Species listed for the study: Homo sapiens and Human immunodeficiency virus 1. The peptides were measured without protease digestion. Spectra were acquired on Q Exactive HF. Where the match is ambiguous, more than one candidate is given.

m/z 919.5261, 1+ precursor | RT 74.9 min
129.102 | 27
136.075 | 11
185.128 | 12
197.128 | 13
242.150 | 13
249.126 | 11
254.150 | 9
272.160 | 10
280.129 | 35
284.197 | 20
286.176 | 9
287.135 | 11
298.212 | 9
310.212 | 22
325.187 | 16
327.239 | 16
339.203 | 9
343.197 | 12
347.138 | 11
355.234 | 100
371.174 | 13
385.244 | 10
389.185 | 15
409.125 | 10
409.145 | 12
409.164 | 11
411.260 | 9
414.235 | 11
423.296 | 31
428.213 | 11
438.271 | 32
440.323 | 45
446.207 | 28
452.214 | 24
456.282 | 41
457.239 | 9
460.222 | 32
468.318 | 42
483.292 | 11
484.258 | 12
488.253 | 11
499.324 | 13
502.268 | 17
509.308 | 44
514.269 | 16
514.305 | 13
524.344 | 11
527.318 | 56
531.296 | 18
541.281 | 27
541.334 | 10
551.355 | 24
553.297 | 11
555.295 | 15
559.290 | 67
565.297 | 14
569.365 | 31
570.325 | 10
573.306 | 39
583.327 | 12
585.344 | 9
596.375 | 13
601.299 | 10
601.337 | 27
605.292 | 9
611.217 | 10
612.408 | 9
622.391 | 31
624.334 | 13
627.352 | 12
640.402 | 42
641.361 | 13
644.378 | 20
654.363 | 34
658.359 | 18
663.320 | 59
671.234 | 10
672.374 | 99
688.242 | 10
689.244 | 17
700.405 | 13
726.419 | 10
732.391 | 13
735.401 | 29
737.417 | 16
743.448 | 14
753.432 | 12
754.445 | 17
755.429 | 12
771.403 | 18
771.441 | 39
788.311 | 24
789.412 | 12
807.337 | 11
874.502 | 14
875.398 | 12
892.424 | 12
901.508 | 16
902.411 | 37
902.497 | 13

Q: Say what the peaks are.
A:
  280.13 y2
  452.21 y4
  565.30 y5
  735.40 y7
  185.13 b2
  298.21 b3
  355.23 b4
  468.32 b5
  569.37 b6
  640.40 b7
  754.45 b8
  605.29 y6-NH3
  789.41 y8-NH3
  551.36 b6-H2O
  622.39 b7-H2O
  737.42 b8-NH3
  327.24 a4
  440.32 a5
  612.41 a7
  901.51 precursor-H2O
  902.50 precursor-NH3
  242.15 internal AIG
  254.15 internal GIT-H2O
  272.16 internal GIT
  284.20 internal IGI
  286.18 internal ITA
  287.14 internal TAN
  343.20 internal GITA
  385.24 internal IGIT

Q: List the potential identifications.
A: {"LAIGITANF": 0.99}